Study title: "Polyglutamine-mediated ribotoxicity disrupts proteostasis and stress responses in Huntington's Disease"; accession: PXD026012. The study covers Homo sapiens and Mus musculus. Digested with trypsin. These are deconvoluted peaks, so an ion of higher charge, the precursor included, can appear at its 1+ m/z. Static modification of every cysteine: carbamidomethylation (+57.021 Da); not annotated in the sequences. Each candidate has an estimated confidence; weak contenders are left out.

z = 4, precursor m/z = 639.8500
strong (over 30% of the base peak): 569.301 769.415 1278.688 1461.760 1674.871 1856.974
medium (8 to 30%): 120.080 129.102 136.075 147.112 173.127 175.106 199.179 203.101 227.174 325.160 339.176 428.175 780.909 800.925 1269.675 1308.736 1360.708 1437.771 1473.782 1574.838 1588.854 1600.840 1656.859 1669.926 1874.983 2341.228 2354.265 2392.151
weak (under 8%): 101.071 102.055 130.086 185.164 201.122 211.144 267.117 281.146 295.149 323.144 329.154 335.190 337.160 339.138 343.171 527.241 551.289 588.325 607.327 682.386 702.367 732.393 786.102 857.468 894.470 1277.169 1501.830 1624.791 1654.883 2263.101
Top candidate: TTTGNKVFGALKGAVDGGLSIPHSTK (confidence 90%)
Modifications: none; Monoisotopic mass: 2555.3708 Da; Matched intensity: 52%; Cleavages seen: 8 of 25; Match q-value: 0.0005; Measured neutral mass: 2555.371 Da; Order not shown by the fragments: T3-V7, F8-G18, P22-H23, S24-T25
Fragment annotation: 147.112 = y1; 335.190 = y3; 569.301 = y5; 682.386 = y6; 769.415 = y7; 2354.265 = y24; 203.101 = b2; 702.367 = b7; 1674.871 = b18; 1874.983 = b20; 129.102 = y1-H2O; 130.086 = y1-NH3; 551.289 = y5-H2O; 1656.859 = b18-H2O; 1856.974 = b20-H2O; 175.106 = a2; 1278.688 = prec 2+; 173.127 = int LS-CO; 201.122 = int LS; 211.144 = int IP; 120.080 = imm. F